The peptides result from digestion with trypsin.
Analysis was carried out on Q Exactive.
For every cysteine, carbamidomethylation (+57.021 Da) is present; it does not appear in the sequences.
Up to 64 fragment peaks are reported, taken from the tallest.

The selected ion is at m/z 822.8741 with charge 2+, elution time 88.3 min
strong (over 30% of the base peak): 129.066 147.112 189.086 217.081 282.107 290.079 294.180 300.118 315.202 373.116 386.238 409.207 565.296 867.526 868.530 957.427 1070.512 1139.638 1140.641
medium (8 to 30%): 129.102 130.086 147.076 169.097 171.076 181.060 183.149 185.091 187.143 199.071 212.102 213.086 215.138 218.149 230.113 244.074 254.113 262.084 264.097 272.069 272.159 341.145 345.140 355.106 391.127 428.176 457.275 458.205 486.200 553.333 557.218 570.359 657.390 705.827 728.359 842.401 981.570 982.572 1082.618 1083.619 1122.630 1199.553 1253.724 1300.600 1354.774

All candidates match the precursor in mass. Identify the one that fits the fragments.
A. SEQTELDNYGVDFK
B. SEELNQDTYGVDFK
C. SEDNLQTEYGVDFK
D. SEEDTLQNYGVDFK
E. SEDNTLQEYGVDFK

Option A: SEQTELDNYGVDFK.

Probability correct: 99%
Annotated peaks: y(1)-H2O at 129.102 | y(1)-NH3 at 130.086 | y(1) at 147.112 | a(2) at 189.086 | b(2)-H2O at 199.071 | b(2) at 217.081 | y(2) at 294.180 | b(3) at 345.140 | y(3) at 409.207 | b(4)-H2O at 428.176 | b(5)-H2O at 557.218 | y(5) at 565.296 | y(12)-H2O++ at 705.827 | y(6) at 728.359 | y(7) at 842.401 | y(8) at 957.427 | y(9) at 1070.512 | y(10) at 1199.553 | y(11) at 1300.600
Probably co-isolated: ECTLGTNPISLAAPAK [z=2] - y(2) at 218.149 | b(2) at 290.079 | y(3) at 315.202 | y(4) at 386.238 | b(3) at 391.127 | y(5) at 457.275 | y(6) at 570.359 | y(7) at 657.390 | y(9) at 867.526 | y(10) at 981.570 | y(11) at 1082.618 | y(12) at 1139.638